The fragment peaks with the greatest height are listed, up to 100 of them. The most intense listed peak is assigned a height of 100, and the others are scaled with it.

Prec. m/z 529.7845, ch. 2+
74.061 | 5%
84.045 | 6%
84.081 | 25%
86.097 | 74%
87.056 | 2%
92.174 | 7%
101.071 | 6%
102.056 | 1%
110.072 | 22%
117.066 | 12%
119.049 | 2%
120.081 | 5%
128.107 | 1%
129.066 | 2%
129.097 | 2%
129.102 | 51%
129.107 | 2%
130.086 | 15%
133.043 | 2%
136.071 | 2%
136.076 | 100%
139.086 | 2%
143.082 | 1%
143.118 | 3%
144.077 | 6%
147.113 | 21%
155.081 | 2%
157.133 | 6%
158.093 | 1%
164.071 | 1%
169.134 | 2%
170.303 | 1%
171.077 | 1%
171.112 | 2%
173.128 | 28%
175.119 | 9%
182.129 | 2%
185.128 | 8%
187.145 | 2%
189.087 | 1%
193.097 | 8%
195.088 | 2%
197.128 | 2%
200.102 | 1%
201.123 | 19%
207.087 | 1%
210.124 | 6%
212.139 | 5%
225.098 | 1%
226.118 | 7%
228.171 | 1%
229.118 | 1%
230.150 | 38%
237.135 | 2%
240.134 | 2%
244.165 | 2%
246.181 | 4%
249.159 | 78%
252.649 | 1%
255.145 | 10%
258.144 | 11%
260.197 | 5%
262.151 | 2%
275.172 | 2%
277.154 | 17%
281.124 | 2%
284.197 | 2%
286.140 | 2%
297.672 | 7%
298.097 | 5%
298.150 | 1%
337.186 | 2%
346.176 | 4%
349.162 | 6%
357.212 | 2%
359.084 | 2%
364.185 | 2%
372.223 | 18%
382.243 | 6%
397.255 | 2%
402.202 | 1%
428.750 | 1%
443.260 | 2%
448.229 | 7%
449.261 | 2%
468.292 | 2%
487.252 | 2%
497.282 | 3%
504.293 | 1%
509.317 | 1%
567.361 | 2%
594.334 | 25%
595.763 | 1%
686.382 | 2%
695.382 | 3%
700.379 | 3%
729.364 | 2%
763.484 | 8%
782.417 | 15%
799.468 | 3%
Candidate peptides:
1) YLSTPGGHVK (confidence 0.99)
PTMs: none | Monoisotopic mass: 1057.5556 Da
Fragment ions:
147.113,y1
246.181,y2
497.282,y5
594.334,y6
297.672,y6++
695.382,y7
782.417,y8
277.154,b2
364.185,b3
129.102,y1-H2O
130.086,y1-NH3
228.171,y2-H2O
346.176,b3-H2O
249.159,a2
155.081,PG internal
171.077,ST-H2O internal
173.128,LS-CO internal
189.087,ST internal
195.088,GH internal
201.123,LS internal
237.135,HV internal
286.140,STP internal
349.162,PGGH internal
448.229,PGGHV internal
74.061,imm T
84.081,imm K-NH3
86.097,imm L/I
110.072,imm H
136.076,imm Y

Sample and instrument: Sampled organism(s): Aliivibrio salmonicida LFI1238. Sample details: strain: LFI1238; medium: minimal medium with 1% beta-chitin as sole carbon source; time: mid-exponential phase. Proteins were cut into peptides with trypsin. Spectra from Q Exactive, fragmentation method HCD.